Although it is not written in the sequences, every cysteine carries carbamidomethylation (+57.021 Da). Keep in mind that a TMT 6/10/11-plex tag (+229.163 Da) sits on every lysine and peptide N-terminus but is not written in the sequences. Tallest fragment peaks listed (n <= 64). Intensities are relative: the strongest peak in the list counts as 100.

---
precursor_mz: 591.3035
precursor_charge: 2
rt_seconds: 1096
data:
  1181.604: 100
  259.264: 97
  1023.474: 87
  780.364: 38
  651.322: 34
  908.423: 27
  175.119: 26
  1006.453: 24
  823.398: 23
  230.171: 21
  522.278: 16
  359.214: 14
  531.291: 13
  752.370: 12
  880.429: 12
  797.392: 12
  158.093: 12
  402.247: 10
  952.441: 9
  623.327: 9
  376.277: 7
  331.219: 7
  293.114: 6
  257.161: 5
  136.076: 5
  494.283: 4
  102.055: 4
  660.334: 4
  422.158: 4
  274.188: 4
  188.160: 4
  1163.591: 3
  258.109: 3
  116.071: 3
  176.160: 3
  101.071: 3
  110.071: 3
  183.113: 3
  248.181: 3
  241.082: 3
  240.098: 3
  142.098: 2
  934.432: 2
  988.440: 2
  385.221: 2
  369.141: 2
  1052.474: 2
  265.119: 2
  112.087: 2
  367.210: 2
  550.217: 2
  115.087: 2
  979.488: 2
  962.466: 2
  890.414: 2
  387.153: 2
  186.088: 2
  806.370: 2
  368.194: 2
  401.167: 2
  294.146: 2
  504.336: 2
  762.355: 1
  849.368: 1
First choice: EYEEQVR
Match confidence: very high
Monoisotopic mass: 1180.5927 Da
Error: -0.2 ppm
Matched intensity: 58%
Bond coverage: 6 of 6
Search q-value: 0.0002
Protein's organism: Bacillus subtilis
Order not shown by the fragments: none
Interpreted peaks: prec 1181.604, b4 780.364, b3 651.322, b5 908.423, y1 175.119, y6 823.398, intact tag 230.171, b2 522.278, b1 359.214, y4 531.291, a4 752.370, a5 880.429, y1-NH3 158.093, y3 402.247, a3 623.327, a1 331.219, y2-NH3 257.161, immonium Y 136.076, a2 494.283, immonium E 102.055, y5 660.334, int(YEE) 422.158, y2 274.188, immonium Q 101.071, y3-NH3 385.221, int(EEQ-H2O) 369.141, immonium R-NH3 112.087, int(YEEQ) 550.217, b5-H2O 890.414, int(EEQ) 387.153, y6-NH3 806.370, b4-H2O 762.355

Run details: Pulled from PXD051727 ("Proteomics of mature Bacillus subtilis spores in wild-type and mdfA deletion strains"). The sample was sourced from Bacillus subtilis PY79. Recorded for this sample: strain: PY79; material: mature spores; extract: high pH reversed-phase peptide fraction; fraction: 1. The peptides result from digestion with trypsin. The data come from Orbitrap Fusion.